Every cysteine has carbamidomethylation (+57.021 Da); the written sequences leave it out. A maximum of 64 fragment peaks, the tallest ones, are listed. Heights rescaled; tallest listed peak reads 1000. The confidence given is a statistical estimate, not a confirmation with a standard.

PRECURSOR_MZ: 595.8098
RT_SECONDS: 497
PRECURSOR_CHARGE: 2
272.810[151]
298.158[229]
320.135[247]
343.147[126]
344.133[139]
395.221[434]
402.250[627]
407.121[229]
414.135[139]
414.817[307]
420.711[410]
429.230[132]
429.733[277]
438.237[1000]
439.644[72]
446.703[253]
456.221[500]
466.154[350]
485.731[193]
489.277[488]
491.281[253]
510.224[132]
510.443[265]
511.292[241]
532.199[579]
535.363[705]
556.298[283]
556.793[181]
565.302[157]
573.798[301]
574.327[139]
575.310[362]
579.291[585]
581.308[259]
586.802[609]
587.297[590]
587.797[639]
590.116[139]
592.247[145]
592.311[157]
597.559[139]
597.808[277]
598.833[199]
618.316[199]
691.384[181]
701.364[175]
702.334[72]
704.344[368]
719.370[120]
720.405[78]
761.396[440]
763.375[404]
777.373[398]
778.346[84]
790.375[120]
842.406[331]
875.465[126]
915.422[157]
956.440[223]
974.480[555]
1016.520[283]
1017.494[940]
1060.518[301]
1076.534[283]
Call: LSDRTESLNR
Conf.: confident
Mods: none
Formula: C47H83N17O19
Monoisotopic mass: 1189.6051 Da
Explained intensity: 29%
Backbone bonds with an ion: 6 of 9
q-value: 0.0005
Measured neutral mass: 1189.605 Da
Residues whose order the peaks leave open: L1-D3, L8-N9
Matched peaks:
402.250 y3
429.230 y7-H2O++
429.733 y7-NH3++
438.237 y7++
489.277 y4
586.802 prec-H2O++
587.297 prec-NH3++
587.797 prec-NH3++ M+1
618.316 y5
701.364 y6-H2O
702.334 b6
719.370 y6
875.465 y7
1016.520 b9
1060.518 y9-NH3

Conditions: Taxonomy: Ovis aries. Peptides were produced with trypsin as the protease. The instrument used was timsTOF Pro.